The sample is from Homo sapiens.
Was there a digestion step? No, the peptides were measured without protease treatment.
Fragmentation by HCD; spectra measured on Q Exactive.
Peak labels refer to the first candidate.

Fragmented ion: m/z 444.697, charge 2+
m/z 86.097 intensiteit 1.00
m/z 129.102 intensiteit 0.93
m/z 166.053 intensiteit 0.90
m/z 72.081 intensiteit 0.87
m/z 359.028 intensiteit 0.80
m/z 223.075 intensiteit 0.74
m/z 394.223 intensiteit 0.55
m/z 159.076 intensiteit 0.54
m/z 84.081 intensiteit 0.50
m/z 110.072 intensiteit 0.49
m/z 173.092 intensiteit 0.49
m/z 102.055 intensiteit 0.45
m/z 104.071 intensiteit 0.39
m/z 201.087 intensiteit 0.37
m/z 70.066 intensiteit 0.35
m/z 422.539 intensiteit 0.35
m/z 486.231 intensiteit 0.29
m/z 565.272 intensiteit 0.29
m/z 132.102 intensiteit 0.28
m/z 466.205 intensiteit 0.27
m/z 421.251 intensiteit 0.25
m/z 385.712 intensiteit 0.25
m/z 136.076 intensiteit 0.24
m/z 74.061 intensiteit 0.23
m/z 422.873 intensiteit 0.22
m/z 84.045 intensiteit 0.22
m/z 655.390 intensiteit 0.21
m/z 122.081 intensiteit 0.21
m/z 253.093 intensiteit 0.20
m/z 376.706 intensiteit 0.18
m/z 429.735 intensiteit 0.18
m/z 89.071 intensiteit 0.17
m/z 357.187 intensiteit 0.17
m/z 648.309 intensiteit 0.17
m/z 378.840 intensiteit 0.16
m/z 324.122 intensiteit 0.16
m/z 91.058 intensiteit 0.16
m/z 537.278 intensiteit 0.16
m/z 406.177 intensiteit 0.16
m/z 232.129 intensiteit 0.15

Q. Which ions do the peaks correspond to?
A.
166.053,y1
223.075,y2
324.122,y3
253.093,b2
466.205,b4
565.272,b5
102.055,y1-CH4SO
159.076,y2-CH4SO
648.309,b6-H2O
537.278,a5
72.081,immonium V
74.061,immonium T
110.072,immonium H

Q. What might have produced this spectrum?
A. HDVNVTGM[Oxidation]
How sure: 99%

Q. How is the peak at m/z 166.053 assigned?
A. m/z 166.053 is assigned as y1, that is, the last residue (M), charge 1+.

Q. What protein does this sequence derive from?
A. GPI-anchor transamidase component GPAA1 (GPAA1, O43292), residues 200 to 207.

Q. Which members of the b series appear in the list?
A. b2, b4 and b5.

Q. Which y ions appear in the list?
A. y1, y2 and y3.